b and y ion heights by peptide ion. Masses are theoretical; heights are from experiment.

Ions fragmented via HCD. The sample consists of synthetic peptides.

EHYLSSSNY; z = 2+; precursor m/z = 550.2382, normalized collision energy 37
182.0812 32 y1
267.1088 67 b2
296.1241 5 y2
430.1721 100 b3
543.2562 23 b4
630.2882 11 b5
717.3203 4 b6
804.3522 2 b7

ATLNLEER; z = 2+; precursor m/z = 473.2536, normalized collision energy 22
173.0921 49 b2
175.1190 6 y1
286.1761 3 b3
304.1616 13 y2
387.2112 63 y6^2
400.2191 10 b4
433.2041 42 y3
437.7351 24 y7^2
513.3031 8 b5
546.2882 43 y4
660.3311 99 y5
773.4152 100 y6
874.4629 6 y7

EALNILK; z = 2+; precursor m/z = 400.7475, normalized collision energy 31
147.1128 100 y1
201.0870 8 b2
260.1969 92 y2
300.7076 8 y5^2
373.2809 39 y3
428.2140 5 b4
487.3239 86 y4
541.2980 6 b5
600.4079 58 y5
671.4450 12 y6

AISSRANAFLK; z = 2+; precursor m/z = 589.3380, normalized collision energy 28
147.1128 51 y1
185.1284 10 b2
260.1969 36 y2
272.1605 2 b3
350.6905 2 b7^2
386.2090 10 b8^2
407.2653 7 y3
459.7432 8 b9^2
478.3024 3 y4
497.2774 11 y9^2
515.2936 4 b5
516.2853 2 b10^2
553.8195 6 y10^2
586.3307 2 b6
663.3824 3 y6
700.3737 8 b7
771.4108 53 b8
906.5156 3 y8
918.4792 100 b9
993.5476 27 y9
1031.5632 77 b10

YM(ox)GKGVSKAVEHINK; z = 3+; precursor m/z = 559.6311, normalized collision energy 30
147.1128 23 y1
261.1557 37 y2
311.1060 26 b2
370.2085 6 y6^2
374.2398 9 y3
405.7271 14 y7^2
434.2233 17 b8^2
469.7419 26 b9^2
496.2224 3 b4
511.2987 14 y4
513.2905 6 y9^2
519.2761 11 b10^2
562.8248 3 y10^2
583.7974 6 b11^2
591.3355 17 y11^2
640.3413 29 y5
652.3268 37 b12^2
655.3830 9 y12^2
683.8937 100 y13^2
708.8688 23 b13^2
757.4114 20 y14^2
765.8903 20 b14^2
810.4468 31 y7
867.4393 6 b8
938.5418 6 y8
1025.5739 6 y9

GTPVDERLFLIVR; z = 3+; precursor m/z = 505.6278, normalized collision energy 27
159.0764 9 b2
175.1190 1 y1
387.2714 1 y3
523.3295 21 y8^2
580.8430 31 y9^2
630.3771 22 y10^2
678.9036 100 y11^2

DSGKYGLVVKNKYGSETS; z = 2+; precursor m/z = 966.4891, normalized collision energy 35
203.0663 20 b2
207.0975 24 y2
388.1827 45 b4
551.2460 100 b5
606.3170 16 y11^2
608.2675 51 b6
643.2570 15 y6
645.3643 12 b12^2
721.3515 42 b7
771.3519 43 y7
820.4199 40 b8
863.4440 16 b16^2
865.4596 13 y16^2
908.9756 26 y17^2
913.9678 29 b17^2
919.4883 33 b9
1013.4898 40 y9
1112.5582 36 y10
1211.6266 18 y11
1381.7322 26 y13